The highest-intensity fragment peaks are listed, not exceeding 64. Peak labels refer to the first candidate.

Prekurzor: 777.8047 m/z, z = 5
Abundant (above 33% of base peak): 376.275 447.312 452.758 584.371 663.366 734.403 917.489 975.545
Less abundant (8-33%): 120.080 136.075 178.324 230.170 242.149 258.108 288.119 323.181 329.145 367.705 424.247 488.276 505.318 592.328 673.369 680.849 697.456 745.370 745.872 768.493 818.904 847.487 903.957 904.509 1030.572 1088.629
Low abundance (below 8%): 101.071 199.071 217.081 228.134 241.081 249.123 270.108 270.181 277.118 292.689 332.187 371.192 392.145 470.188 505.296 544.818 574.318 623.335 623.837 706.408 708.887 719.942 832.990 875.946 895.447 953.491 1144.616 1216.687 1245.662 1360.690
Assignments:
imm(Q) 101.071
imm(F) 120.080
imm(Y) 136.075
SE-H2O internal 199.071
SE internal 217.081
NL internal 228.134
cleaved tag 230.170
LQ internal 242.149
FE-CO internal 249.123
QE internal 258.108
EAS-H2O internal 270.108
LVG internal 270.181
FE internal 277.118
EAS internal 288.119
y3²⁺ 292.689
QEA internal 329.145
LQE internal 371.192
y1 376.275
FED internal 392.145
y2 447.312
b2 505.296
b3-H2O 574.318
y3 584.371
b3 592.328
y9²⁺ 623.335
y9²⁺ isotope 623.837
b4 663.366
y10²⁺ 680.849
y4 697.456
a5 706.408
b5 734.403
y11²⁺ 745.370
y11²⁺ isotope 745.872
y5 768.493
y12²⁺ 818.904
b6 847.487
y14-NH3²⁺ 895.447
y14²⁺ 903.957
b7 904.509
y6 917.489
y15²⁺ 953.491
b8 975.545
y7 1030.572
b9 1088.629
y8 1144.616
b10 1216.687
y9 1245.662
y10 1360.690
Possible identities:
- (+229.16)-FQSAAIGALQEASEAYLVGLFEDTNLC(+45.99)AIHAK(+229.16): high
Chemical formula: C168[13C]8H276N40[15N]2O52S2
Monoisotopic mass: 3883.9894 Da
Precursor mass error: -0.6 ppm
Cleavages seen: 23 of 31
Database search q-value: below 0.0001
Measured neutral mass: 3883.987 Da
Order not shown by the fragments: F1-Q2, E11-L17, G19-L20

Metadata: Taxon: Mus musculus. Sample details: strain: C57BL/6J; material: quadriceps muscle; extract: TiO2 phosphopeptide enrichment (acetyl-lysine flow-through); sex: female; mixed groups: young, aged, aged + Corylin, pooled reference. Proteins were proteolysed with trypsin. Instrument used: Orbitrap Fusion Lumos.